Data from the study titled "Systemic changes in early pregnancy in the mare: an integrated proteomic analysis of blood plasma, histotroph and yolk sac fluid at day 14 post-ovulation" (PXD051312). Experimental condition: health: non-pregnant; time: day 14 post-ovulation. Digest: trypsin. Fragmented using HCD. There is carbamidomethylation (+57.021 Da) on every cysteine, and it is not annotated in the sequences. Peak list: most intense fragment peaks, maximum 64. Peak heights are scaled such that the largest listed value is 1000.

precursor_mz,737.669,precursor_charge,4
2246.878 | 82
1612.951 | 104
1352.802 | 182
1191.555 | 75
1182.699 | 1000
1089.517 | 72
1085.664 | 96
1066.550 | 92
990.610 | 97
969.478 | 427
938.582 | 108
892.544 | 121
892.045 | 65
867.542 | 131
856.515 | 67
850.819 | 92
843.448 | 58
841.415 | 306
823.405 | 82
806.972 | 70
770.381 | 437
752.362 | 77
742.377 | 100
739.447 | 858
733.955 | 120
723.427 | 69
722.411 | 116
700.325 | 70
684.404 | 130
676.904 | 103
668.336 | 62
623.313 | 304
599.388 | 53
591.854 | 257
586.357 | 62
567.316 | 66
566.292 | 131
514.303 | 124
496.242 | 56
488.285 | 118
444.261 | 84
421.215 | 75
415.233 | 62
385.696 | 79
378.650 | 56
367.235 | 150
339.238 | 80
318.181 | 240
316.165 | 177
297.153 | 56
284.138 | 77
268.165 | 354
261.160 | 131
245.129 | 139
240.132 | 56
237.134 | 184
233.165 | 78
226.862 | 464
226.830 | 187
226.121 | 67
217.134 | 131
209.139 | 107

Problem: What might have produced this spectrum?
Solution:
1. HVSLEGFAQPVAVFLGIPFAKPPLGSLR	0.99

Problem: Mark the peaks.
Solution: a2 209.139, int(PF-CO) 217.134, int(FL-CO) 233.165, b2 237.134, int(PF) 245.129, int(FL) 261.160, int(PVA) 268.165, int(AQP) 297.153, int(PFA) 316.165, int(AVF) 318.181, int(PVAV) 367.235, b7^2 385.696, y4-NH3 415.233, b8^2 421.215, int(PFAK) 444.261, int(PVAVF) 514.303, b5 566.292, y11^2 591.854, b6 623.313, y13^2 676.904, y7-NH3 722.411, y7 739.447, b7-H2O 752.362, b7 770.381, y15^2 806.972, b8-H2O 823.405, b8 841.415, y16^2 856.515, y8 867.542, y17^2 892.045, y17^2 13C 892.544, y9 938.582, b9 969.478, y11 1182.699, y13 1352.802, y15 1612.951

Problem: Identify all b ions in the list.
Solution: b2, b5, b6, b7, b8 and b9.

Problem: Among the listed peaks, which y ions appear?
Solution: y7, y8, y9, y11, y13, y15, y16 and y17.